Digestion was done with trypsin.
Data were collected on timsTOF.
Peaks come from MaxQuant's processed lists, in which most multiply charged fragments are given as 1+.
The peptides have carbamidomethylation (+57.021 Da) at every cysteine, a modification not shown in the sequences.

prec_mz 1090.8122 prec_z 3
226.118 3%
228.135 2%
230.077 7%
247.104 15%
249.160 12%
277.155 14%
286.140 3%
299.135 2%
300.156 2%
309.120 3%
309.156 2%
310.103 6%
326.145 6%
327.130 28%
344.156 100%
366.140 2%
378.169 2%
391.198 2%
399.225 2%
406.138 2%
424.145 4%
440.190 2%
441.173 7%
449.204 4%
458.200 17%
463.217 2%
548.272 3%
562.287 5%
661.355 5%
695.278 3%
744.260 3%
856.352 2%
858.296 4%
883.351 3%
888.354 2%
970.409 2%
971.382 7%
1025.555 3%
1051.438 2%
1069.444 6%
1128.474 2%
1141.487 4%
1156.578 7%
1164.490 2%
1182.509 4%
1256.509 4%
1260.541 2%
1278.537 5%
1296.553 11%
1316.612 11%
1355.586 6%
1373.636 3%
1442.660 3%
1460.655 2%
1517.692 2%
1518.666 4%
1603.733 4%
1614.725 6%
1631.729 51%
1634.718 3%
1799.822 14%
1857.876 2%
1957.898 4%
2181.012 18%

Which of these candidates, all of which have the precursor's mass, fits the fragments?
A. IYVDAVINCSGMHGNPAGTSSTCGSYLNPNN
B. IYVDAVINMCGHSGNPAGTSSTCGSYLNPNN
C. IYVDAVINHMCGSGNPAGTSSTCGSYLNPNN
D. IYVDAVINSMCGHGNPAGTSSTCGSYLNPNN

Candidate C. A count of matched b and y ions gives 11 for A, 12 for B, 14 for C and 11 for D.

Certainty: 0.99
Identified fragments: 226.118 PAG internal | 228.135 IN internal | 230.077 y2-17 | 247.104 y2 | 249.160 a2 | 277.155 b2 | 286.140 VDA internal | 326.145 y3-18 | 327.130 y3-17 | 344.156 y3 | 378.169 YVD internal | 391.198 YLN internal | 399.225 DAVI internal | 406.138 STCG internal | 440.190 y4-18 | 441.173 y4-17 | 449.204 YVDA internal | 458.200 y4 | 562.287 b5 | 661.355 b6 | 1156.578 b10 | 1260.541 b25-17^2 | 1316.612 b11 | 1373.636 b12 | 1442.660 b13-18 | 1460.655 b13 | 1517.692 b14 | 1603.733 a15 | 1631.729 b15 | 1799.822 b17 | 1957.898 b19